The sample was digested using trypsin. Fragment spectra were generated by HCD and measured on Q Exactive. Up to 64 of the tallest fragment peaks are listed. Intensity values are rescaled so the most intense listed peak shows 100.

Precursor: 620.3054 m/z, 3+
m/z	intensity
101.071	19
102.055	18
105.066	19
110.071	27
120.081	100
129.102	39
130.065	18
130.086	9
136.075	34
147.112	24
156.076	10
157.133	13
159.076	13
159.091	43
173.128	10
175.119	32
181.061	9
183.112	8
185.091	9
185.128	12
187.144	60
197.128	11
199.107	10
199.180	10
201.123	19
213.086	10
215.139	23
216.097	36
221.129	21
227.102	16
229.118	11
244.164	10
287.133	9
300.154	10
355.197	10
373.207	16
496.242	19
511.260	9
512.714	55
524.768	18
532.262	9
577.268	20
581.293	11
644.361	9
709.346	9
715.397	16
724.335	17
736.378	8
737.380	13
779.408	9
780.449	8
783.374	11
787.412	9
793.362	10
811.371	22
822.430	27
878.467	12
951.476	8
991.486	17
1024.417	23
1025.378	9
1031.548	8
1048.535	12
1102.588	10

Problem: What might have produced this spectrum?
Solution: RFGSEFSPELQASFQ(+0.98)K - 90%

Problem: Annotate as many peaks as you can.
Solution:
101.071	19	imm Q
102.055	18	imm E
105.066	19	n/a
110.071	27	n/a
120.081	100	imm F
129.102	39	y(1)-H2O
130.065	18	n/a
130.086	9	y(1)-NH3
136.075	34	n/a
147.112	24	y(1)
156.076	10	n/a
157.133	13	n/a
159.076	13	n/a
159.091	43	n/a
173.128	10	n/a
175.119	32	n/a
181.061	9	n/a
183.112	8	n/a
185.091	9	n/a
185.128	12	n/a
187.144	60	n/a
197.128	11	n/a
199.107	10	n/a
199.180	10	n/a
201.123	19	n/a
213.086	10	n/a
215.139	23	n/a
216.097	36	n/a
221.129	21	n/a
227.102	16	n/a
229.118	11	n/a
244.164	10	n/a
287.133	9	int(QAS)
300.154	10	n/a
355.197	10	n/a
373.207	16	n/a
496.242	19	n/a
511.260	9	n/a
512.714	55	n/a
524.768	18	y(9)(2+)
532.262	9	n/a
577.268	20	b(5)
581.293	11	y(5)
644.361	9	n/a
709.346	9	y(6)
715.397	16	n/a
724.335	17	b(6)
736.378	8	n/a
737.380	13	n/a
779.408	9	n/a
780.449	8	n/a
783.374	11	b(14)-H2O(2+)
787.412	9	n/a
793.362	10	b(7)-H2O
811.371	22	b(7)
822.430	27	y(7)
878.467	12	n/a
951.476	8	y(8)
991.486	17	n/a
1024.417	23	n/a
1025.378	9	n/a
1031.548	8	n/a
1048.535	12	y(9)
1102.588	10	n/a